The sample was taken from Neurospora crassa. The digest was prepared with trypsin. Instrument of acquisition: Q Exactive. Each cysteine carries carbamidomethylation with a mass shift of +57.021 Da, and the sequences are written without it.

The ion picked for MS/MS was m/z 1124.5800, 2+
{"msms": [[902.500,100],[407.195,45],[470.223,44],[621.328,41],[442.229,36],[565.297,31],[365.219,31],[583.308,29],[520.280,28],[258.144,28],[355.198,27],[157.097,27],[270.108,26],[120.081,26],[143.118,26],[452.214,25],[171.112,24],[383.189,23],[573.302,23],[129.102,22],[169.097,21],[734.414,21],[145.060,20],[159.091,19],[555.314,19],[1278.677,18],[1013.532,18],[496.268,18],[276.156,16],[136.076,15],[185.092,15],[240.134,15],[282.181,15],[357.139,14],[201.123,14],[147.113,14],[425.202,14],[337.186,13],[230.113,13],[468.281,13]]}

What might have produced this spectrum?
SPN[Deamidated]GLLSATQFTQPALTLMEK
Confidence in the match: 0.95

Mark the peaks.
147.113 is y_1; 276.156 is y_2; 407.195 is y_3; 520.280 is y_4; 621.328 is y_5; 734.414 is y_6; 902.500 is y_8; 1278.677 is y_11; 185.092 is b_2; 357.139 is b_4; 470.223 is b_5; 583.308 is b_6; 129.102 is y_1-H2O; 258.144 is y_2-H2O; 1013.532 is y_9-NH3; 452.214 is b_5-H2O; 565.297 is b_6-H2O; 157.097 is a_2; 442.229 is a_5; 555.314 is a_6; 143.118 is int(GL-CO); 169.097 is int(PA); 171.112 is int(GL); 201.123 is int(LS); 230.113 is int(TQ); 270.108 is int(PN[Deamidated]G); 282.181 is int(PAL); 120.081 is immonium F

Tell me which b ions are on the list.
b2, b4, b5 and b6.

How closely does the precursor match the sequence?
Theoretical m/z 1124.5801; mass error -0.1 ppm.